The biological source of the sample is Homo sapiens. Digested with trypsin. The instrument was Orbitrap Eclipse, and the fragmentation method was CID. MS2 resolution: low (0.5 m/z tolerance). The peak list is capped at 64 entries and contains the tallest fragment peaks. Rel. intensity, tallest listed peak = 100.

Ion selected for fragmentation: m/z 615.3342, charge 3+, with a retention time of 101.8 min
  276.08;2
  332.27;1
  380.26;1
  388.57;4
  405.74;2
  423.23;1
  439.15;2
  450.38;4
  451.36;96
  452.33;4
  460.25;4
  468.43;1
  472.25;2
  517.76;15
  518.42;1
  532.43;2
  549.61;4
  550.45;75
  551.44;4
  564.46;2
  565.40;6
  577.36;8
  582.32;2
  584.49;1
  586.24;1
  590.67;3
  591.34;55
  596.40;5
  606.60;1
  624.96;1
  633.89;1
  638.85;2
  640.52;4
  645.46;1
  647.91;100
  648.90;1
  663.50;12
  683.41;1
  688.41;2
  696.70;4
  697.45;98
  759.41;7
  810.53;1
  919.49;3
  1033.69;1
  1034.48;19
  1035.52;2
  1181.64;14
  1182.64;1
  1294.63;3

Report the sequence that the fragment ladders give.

A neutral mass of 1842.981 Da follows from the precursor at m/z 615.3342 with charge 3+.

Reading the y ions from the C-terminus, with water plus a proton (19.018) as the start:
y1 451.36: +432.34 = K(+304.21)
y2 550.45: +99.09 = V
y3 663.50: +113.05 = L/I
y4 810.53: +147.03 = F
Last y -> MH+ (whole peptide): 1033.46 = unidentified residues

Take a proton (1.007) as the start and read the b series from the N-terminus:
b2 596.40: +595.39 = a gap that fits C(+57.02) + M, or Q + Y, after taking off the terminal +304.21 (order open)
b3 759.41: +163.01 = Y
b4 919.49: +160.08 = C(+57.02)
b5 1034.48: +114.99 = D
b6 1181.64: +147.16 = F
b7 1294.63: +112.99 = L/I
From the last b ion to the whole peptide (MH+ - H2O): 531.35 = a gap that fits K(+304.21) + V (order open)

That gives [gap 595.39]YC[Carbamidomethyl]DFLVK[TMTpro]; these steps do not settle the rest. Any L could be I.

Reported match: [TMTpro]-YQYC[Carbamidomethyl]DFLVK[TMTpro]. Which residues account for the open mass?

[TMTpro]-YQ accounts for the 595.39 gap (calc. 595.329).
Peptide mass: 1842.984 Da (calculated).

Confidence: 99%
Annotated peaks: 451.36 is y_1 | 550.45 is y_2 | 663.50 is y_3 | 810.53 is y_4 | 596.40 is b_2 | 759.41 is b_3 | 919.49 is b_4 | 460.25 is b_4²⁺ | 1034.48 is b_5 | 517.76 is b_5²⁺ | 1181.64 is b_6 | 591.34 is b_6²⁺ | 1294.63 is b_7 | 647.91 is b_7²⁺ | 697.45 is b_8²⁺ | 582.32 is b_6-H2O²⁺ | 638.85 is b_7-H2O²⁺ | 688.41 is b_8-H2O²⁺ | 452.33 is y_1 isotope | 551.44 is y_2 isotope | 1035.52 is b_5 isotope | 1182.64 is b_6 isotope